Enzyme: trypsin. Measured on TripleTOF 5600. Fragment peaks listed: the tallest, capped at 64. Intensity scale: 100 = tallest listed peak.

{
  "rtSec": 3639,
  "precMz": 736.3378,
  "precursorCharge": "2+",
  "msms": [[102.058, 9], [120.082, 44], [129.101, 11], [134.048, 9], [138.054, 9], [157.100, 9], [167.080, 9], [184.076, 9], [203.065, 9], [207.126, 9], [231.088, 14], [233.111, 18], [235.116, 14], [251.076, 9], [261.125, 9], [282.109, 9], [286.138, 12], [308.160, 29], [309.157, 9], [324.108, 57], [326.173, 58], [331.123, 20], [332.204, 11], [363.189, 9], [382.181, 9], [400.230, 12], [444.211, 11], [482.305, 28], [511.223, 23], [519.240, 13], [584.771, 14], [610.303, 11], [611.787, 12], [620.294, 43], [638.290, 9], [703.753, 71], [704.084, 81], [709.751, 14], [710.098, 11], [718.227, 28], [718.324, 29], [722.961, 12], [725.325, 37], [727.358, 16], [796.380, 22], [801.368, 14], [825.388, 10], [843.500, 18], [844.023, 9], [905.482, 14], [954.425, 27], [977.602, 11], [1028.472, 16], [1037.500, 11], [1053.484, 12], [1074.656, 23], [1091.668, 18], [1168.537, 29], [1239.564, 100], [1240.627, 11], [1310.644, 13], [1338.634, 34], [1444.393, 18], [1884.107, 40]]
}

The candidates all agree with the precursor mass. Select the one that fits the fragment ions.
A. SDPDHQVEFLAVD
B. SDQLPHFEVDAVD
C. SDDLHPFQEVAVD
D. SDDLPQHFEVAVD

Answer: B (SDQLPHFEVDAVD). How many b and y ions does each candidate match? 7 for A, 13 for B, 7 for C and 7 for D.

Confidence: 99%
Identified fragments: {"F immonium": 120.082, "b2": 203.065, "y2": 233.111, "y3-H2O": 286.138, "b3": 331.123, "b4": 444.211, "b10++": 584.771, "internal-PHFEV": 610.303, "b11++": 620.294, "internal-PHFEVD": 725.325, "b7": 825.388, "b8": 954.425, "y9": 1028.472, "b9": 1053.484, "b10": 1168.537, "b11": 1239.564, "a12": 1310.644, "b12": 1338.634}